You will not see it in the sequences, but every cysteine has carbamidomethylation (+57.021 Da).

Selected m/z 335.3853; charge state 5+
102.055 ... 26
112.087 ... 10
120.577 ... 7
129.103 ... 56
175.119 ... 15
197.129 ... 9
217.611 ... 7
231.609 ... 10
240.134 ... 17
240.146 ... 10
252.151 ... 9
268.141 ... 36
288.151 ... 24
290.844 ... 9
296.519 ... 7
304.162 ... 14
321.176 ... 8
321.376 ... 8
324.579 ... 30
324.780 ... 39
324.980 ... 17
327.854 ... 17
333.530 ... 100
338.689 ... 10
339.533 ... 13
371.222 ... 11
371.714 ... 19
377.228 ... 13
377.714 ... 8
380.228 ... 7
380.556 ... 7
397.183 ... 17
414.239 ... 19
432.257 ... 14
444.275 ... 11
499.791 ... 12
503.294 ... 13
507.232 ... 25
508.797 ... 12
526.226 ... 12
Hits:
1) EREEIEKQKAKER, probability 99%
Mods: none
Molecular formula: C69H121N23O25
Share of listed intensity explained: 38%
Bonds covered: 8 of 12
Protein's organism: Homo sapiens
Measured neutral mass: 1671.890 Da
Peaks accounted for: 175.119 y1 +R; 304.162 y2 +E; 432.257 y3 +K; 503.294 y4 +A; 252.151 y4^2+; 380.228 y6^2+ +QK; 444.275 y7^2+ +K; 296.519 y7^3+; 508.797 y8^2+ +E; 339.533 y8^3+; 377.228 y9^3+ +I; 371.222 y6-H2O^2+; 371.714 y6-NH3^2+; 499.791 y8-H2O^2+; 268.141 b2-H2O; 397.183 b3-H2O; 526.226 b4-H2O; 102.055 a1; 112.087 imm(R-NH3)

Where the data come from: The analysed material came from Homo sapiens. Sample details: strain: K562; material: cytoplasmic fraction; extract: total protein; method: nanoLC-MS/MS Q Exactive Plus, data-dependent. The proteins underwent trypsin digestion. For these spectra the fragmentation method was HCD.